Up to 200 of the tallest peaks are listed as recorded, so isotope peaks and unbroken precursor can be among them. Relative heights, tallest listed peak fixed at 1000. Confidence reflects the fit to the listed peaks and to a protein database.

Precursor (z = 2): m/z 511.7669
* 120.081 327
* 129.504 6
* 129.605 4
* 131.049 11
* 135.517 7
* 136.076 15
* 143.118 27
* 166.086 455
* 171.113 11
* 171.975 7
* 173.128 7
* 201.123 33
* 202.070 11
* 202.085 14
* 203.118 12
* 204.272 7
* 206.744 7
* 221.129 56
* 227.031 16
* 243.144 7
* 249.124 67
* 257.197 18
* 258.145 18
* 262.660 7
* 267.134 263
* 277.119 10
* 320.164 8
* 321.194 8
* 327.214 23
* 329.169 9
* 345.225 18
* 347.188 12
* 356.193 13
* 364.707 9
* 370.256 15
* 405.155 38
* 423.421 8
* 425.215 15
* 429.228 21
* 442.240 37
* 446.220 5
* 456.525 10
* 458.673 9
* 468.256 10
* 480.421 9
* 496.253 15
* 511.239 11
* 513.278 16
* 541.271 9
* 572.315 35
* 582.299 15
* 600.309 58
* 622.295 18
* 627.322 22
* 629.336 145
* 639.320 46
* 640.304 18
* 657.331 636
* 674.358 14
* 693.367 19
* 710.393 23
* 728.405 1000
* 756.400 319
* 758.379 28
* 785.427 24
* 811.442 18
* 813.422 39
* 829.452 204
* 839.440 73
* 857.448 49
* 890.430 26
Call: GLRDASGVTF
Reliability: confident, 99%
Molecular formula: C44H71N13O15
Precursor mass error: -0.0 ppm
Intensity explained: 86%
Bond coverage: 7 of 9
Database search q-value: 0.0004
Source protein: Immunoglobulin heavy constant alpha 1 (IGHA1, P01876)
Protein positions: 151-160
Protein's organism: Homo sapiens
Order not fixed by the main ion series: G1-L2, A5-S6
Labelled peaks:
Imm-F	120.081
a2	143.118
y1	166.086
b2	171.113
internal VT-CO	173.128
internal VT	201.123
y2-H2O	249.124
internal GVT	258.145
y2	267.134
b7-H2O(2+)	320.164
b3	327.214
b7(2+)	329.169
b4-NH3	425.215
b9(2+)	429.228
b4	442.240
b5-NH3	496.253
a6	572.315
b6-H2O	582.299
b6	600.309
a7	629.336
b7-H2O	639.320
b7-NH3	640.304
b7	657.331
a8	728.405
b8	756.400
a9	829.452
b9-H2O	839.440
b9	857.448

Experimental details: The sample was obtained from Homo sapiens. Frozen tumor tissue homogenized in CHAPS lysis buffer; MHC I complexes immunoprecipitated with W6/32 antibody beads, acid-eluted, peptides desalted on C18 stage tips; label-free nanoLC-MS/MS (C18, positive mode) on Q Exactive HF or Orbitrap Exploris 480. Recorded for this sample: material: lung tumor tissue; clinical group: non-small cell lung carcinoma; extract: MHC class I immunoprecipitation (W6/32), eluted peptides. Digestion protocol: none (no protease).